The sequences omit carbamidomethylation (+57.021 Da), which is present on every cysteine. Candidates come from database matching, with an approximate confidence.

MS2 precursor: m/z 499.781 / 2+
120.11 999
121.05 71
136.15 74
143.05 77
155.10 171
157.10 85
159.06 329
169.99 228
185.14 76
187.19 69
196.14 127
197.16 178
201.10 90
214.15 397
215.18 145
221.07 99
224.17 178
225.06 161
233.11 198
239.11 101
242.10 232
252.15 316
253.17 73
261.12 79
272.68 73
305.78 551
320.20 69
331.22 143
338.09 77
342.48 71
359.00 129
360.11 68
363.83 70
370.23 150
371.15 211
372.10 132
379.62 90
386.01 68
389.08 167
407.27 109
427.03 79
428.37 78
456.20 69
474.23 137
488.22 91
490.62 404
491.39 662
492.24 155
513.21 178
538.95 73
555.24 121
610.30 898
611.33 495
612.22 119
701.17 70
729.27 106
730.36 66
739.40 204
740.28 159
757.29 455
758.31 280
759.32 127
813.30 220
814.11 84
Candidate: QLFPGGFPK[+8.0142] (secure, 99%)
Formula: C43[13C]6H71N9[15N]2O11; Theoretical neutral mass: 997.5477 Da; Bonds covered: 6 of 8; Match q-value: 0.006; Observed mass: 997.547 Da; Order taken from the database: Q1-L2, G6-F7
Interpreted peaks: immonium F = 120.11, y1 = 155.10, a2 = 214.15, b2-H2O = 224.17, b2 = 242.10, y2 = 252.15, y6++ = 305.78, b3-H2O = 371.15, b3 = 389.08, y4 = 456.20, precursor-H2O++ = 490.62, y5 = 513.21, y6 = 610.30, b7-H2O = 729.27, y7 = 757.29, y7 isotope = 758.31

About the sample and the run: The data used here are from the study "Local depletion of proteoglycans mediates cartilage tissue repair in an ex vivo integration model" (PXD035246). Species sampled: Sus scrofa domesticus. enzyme=trypsin. The peptide ions were fragmented by HCD; the mass spectrometer was Orbitrap Fusion Lumos. Low-resolution MS/MS; allow 0.5 m/z on fragment masses.